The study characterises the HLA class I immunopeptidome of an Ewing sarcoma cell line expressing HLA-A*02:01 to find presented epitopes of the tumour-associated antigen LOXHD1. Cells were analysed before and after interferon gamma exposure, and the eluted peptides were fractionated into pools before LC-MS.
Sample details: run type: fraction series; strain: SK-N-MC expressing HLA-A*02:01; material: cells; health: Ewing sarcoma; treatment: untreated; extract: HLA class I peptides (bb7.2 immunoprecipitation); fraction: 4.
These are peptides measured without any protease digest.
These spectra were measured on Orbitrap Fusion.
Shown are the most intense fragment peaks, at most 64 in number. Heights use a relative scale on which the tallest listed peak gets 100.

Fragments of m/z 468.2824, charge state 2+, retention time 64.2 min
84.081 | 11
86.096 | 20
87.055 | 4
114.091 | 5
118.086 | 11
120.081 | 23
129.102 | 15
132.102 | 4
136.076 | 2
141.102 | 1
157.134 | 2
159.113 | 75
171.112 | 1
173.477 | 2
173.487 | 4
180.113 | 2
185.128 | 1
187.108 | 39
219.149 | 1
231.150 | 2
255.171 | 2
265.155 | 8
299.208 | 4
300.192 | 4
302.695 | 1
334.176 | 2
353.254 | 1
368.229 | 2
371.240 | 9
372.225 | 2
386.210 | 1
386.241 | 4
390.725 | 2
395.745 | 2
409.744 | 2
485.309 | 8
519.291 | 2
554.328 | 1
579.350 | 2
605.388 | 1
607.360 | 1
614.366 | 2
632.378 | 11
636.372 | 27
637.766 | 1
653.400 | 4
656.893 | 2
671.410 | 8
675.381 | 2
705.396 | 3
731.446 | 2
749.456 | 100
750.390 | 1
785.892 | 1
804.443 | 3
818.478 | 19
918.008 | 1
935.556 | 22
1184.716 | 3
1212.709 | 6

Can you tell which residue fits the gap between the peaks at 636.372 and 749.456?
The residue matching the gap of 113.084 is leucine or isoleucine (L/I), residue mass 113.084.

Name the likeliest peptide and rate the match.
1. SVLGKSVFV [near certain]

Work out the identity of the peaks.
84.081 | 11 [Imm-K-NH3]
86.096 | 20 [Imm-L/I]
87.055 | 4 [?]
114.091 | 5 [?]
118.086 | 11 [y1]
120.081 | 23 [Imm-F]
129.102 | 15 [?]
132.102 | 4 [?]
136.076 | 2 [?]
141.102 | 1 [?]
157.134 | 2 [?]
159.113 | 75 [a2]
171.112 | 1 [int(LG)]
173.477 | 2 [?]
173.487 | 4 [?]
180.113 | 2 [?]
185.128 | 1 [?]
187.108 | 39 [b2]
219.149 | 1 [?]
231.150 | 2 [?]
255.171 | 2 [?]
265.155 | 8 [y2]
299.208 | 4 [int(LGK)]
300.192 | 4 [b3]
302.695 | 1 [?]
334.176 | 2 [int(SVF)]
353.254 | 1 [?]
368.229 | 2 [?]
371.240 | 9 [?]
372.225 | 2 [int(GKSV)]
386.210 | 1 [?]
386.241 | 4 [int(LGKS)]
390.725 | 2 [?]
395.745 | 2 [?]
409.744 | 2 [b8^2+]
485.309 | 8 [b5]
519.291 | 2 [?]
554.328 | 1 [b6-H2O]
579.350 | 2 [y5]
605.388 | 1 [?]
607.360 | 1 [?]
614.366 | 2 [?]
632.378 | 11 [?]
636.372 | 27 [y6]
637.766 | 1 [?]
653.400 | 4 [b7-H2O]
656.893 | 2 [?]
671.410 | 8 [b7]
675.381 | 2 [?]
705.396 | 3 [?]
731.446 | 2 [y7-H2O]
749.456 | 100 [y7]
750.390 | 1 [?]
785.892 | 1 [?]
804.443 | 3 [?]
818.478 | 19 [b8]
918.008 | 1 [?]
935.556 | 22 [p]
1184.716 | 3 [?]
1212.709 | 6 [?]